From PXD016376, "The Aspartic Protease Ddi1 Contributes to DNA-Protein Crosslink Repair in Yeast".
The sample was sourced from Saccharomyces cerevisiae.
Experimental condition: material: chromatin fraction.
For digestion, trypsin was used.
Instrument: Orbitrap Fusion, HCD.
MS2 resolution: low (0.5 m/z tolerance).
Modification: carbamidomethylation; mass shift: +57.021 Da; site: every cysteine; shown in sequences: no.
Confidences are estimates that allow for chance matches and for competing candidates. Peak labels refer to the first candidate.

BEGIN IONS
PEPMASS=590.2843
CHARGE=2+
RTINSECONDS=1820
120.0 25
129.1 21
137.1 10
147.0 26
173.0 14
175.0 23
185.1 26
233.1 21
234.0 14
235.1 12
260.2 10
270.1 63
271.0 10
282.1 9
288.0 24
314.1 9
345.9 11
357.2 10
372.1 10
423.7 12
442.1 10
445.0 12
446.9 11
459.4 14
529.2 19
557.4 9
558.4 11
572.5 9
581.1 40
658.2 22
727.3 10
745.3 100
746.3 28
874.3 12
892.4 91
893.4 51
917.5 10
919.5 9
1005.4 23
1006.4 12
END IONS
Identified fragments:
m/z 120.0: immonium F
m/z 137.1: y1-H2O
m/z 147.0: a2
m/z 175.0: b2
m/z 260.2: a3
m/z 270.1: b3-H2O
m/z 288.0: b3
m/z 442.1: y4
m/z 446.9: y8(2+)
m/z 529.2: y5
m/z 581.1: prec-H2O(2+)
m/z 658.2: y6
m/z 745.3: y7
m/z 746.3: y7 iso1
m/z 874.3: y8-H2O
m/z 892.4: y8
m/z 893.4: y8 iso1
m/z 1005.4: y9
m/z 1006.4: y9 iso1
Putative peptide: SSLFSESGTEK[Label:13C(6)15N(2)]
Confidence: very high
Calculated monoisotopic mass: 1178.5546 Da
Bond coverage: 6 of 10
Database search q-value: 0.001
Protein: Sulfite efflux pump SSU1 (SSU1, P41930)
Location: 423-433
Taxon: Saccharomyces cerevisiae
Observed mass: 1178.554 Da
Order taken from the database: G8-K11